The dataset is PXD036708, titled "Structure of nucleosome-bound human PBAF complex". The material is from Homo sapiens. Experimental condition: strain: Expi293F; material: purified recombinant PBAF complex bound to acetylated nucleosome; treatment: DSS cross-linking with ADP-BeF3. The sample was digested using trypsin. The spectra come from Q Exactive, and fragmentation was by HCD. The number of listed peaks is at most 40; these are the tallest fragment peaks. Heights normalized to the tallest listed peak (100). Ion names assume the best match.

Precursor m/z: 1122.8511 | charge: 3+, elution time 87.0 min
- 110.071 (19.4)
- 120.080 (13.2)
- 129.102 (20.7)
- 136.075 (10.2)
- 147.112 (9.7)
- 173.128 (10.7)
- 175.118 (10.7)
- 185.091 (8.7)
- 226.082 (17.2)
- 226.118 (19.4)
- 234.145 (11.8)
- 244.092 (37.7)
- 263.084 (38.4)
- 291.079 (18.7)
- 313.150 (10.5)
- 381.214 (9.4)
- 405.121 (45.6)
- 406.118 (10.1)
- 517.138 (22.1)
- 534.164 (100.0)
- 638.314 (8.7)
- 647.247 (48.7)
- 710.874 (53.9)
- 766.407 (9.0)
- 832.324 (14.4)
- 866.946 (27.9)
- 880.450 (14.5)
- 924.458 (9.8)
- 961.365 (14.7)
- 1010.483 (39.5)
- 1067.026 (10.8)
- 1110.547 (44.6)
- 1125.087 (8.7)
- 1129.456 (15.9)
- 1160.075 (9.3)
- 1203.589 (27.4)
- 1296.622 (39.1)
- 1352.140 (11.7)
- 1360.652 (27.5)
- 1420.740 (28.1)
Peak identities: imm(F) (120.08); y1-H2O (129.10); y1 (147.11); internal-PS (185.09); internal-NE-H2O (226.08); internal-QP (226.12); y2 (234.15); internal-NE (244.09); a2 (263.08); b2 (291.08); internal-PSQ (313.15); y3 (381.21); b3 (405.12); b4-NH3 (517.14); b4 (534.16); y5 (638.31); b5 (647.25); y12++ (710.87); y6 (766.41); b7 (832.32); y15++ (866.95); y7 (880.45); y16++ (924.46); b8 (961.37); y18++ (1010.48); y19++ (1067.03); y20++ (1110.55); b10-H2O (1129.46); y21++ (1160.08); y22++ (1203.59); y24++ (1296.62); y25-NH3++ (1352.14); y25++ (1360.65); y12 (1420.74)
Best hit: C[Pyro-carbamidomethyl]FNEIQGESVSLGDDPSQPQTTINKEQFSK 0.75